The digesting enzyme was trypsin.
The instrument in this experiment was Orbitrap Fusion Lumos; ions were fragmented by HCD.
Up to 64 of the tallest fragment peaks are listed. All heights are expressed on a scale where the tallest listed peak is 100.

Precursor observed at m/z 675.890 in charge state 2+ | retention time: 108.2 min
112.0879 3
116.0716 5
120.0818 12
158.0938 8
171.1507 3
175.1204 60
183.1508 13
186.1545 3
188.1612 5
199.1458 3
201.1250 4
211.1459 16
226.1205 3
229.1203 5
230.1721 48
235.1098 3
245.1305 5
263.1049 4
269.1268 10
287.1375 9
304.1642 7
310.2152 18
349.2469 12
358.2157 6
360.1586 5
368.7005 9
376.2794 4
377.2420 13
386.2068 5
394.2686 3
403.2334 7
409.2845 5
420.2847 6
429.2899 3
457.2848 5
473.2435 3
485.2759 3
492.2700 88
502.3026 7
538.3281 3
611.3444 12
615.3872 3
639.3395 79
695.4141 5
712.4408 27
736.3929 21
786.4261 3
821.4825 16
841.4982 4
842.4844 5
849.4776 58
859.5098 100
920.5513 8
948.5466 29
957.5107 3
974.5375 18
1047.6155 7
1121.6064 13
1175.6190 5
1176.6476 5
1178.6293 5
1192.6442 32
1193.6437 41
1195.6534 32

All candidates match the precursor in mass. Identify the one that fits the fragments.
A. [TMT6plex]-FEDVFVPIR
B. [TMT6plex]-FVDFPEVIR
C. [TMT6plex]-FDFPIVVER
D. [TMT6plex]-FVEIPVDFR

[TMT6plex]-FDFPIVVER, choice C. The matched b and y ions number 4 for A, 4 for B, 15 for C and 4 for D.

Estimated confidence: 0.99
Interpreted peaks: 112.0879: immonium R-NH3; 120.0818: immonium F; 158.0938: y1-NH3; 171.1507: internal VV-CO; 175.1204: y1; 183.1508: internal PI-CO; 199.1458: internal VV; 201.1250: internal VE-CO; 211.1459: internal PI; 229.1203: internal VE; 230.1721: whole tag; 235.1098: internal DF-CO; 245.1305: internal FP; 263.1049: internal DF; 287.1375: y2-NH3; 304.1642: y2; 310.2152: internal PIV; 349.2469: a1; 358.2157: internal FPI; 360.1586: internal DFP; 377.2420: b1; 386.2068: y3-NH3; 403.2334: y3; 409.2845: internal PIVV; 457.2848: internal FPIV; 473.2435: internal DFPI; 485.2759: y4-NH3; 492.2700: b2; 502.3026: y4; 538.3281: internal PIVVE; 611.3444: a3; 615.3872: y5; 639.3395: b3; 695.4141: y6-NH3; 712.4408: y6; 736.3929: b4; 821.4825: a5; 841.4982: y7-H2O; 842.4844: y7-NH3; 849.4776: b5; 859.5098: y7; 920.5513: a6; 948.5466: b6; 957.5107: y8-NH3; 974.5375: y8; 1047.6155: b7